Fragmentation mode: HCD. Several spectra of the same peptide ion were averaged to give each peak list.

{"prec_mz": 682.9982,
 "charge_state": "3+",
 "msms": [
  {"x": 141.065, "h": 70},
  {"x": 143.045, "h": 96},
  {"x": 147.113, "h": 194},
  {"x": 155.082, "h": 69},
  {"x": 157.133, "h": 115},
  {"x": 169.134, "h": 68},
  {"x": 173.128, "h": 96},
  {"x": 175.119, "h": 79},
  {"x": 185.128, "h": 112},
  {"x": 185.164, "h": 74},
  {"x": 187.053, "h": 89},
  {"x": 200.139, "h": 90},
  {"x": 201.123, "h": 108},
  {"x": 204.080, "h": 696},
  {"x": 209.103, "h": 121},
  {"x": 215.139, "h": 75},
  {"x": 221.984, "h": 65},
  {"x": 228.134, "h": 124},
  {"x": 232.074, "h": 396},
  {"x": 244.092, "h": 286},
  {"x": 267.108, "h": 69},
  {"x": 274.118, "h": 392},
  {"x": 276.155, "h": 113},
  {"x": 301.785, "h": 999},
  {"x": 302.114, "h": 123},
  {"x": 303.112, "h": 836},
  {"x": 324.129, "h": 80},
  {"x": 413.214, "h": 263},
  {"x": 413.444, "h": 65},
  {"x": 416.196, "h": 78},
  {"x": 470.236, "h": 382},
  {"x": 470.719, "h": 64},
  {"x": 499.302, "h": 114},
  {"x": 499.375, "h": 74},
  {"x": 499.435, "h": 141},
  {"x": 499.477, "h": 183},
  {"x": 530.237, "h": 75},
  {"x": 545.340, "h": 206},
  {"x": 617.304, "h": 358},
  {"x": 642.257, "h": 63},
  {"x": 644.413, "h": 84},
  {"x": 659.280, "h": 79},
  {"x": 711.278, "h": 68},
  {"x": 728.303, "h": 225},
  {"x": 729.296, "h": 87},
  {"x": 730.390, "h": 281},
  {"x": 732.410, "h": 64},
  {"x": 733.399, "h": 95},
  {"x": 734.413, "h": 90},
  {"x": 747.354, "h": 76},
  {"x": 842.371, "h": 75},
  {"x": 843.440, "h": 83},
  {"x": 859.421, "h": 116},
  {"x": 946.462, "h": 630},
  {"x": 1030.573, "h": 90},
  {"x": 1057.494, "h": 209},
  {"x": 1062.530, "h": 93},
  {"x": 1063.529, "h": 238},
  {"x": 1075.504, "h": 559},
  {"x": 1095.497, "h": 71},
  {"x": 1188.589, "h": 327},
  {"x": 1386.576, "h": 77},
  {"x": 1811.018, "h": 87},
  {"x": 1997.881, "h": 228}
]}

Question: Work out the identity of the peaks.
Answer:
- 147.113: y1
- 157.133: internal AL-28
- 173.128: internal SL-28
- 185.128: internal AL
- 200.139: internal LN-28
- 201.123: internal SL
- 204.080: a2
- 228.134: internal LN
- 232.074: b2
- 244.092: internal NE
- 267.108: internal HE
- 276.155: y2
- 303.112: b3
- 324.129: internal GHE
- 413.214: y3
- 416.196: b4
- 470.236: y4
- 530.237: b5
- 617.304: y5
- 642.257: b6-17
- 659.280: b6
- 728.303: b7-18
- 729.296: b7-18 iso1
- 730.390: y6
- 842.371: b8-17
- 946.462: y8
- 1057.494: y9-18
- 1075.504: y9

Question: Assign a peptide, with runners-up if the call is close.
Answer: C[Carbamidomethyl]AALNESLLESELFGHEK, probability 0.99

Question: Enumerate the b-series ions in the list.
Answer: b2, b3, b4, b5 and b6.

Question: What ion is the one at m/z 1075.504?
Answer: The peak at m/z 1075.504 comes from y9, that is, the last 9 residues (ESELFGHEK), charge 1+.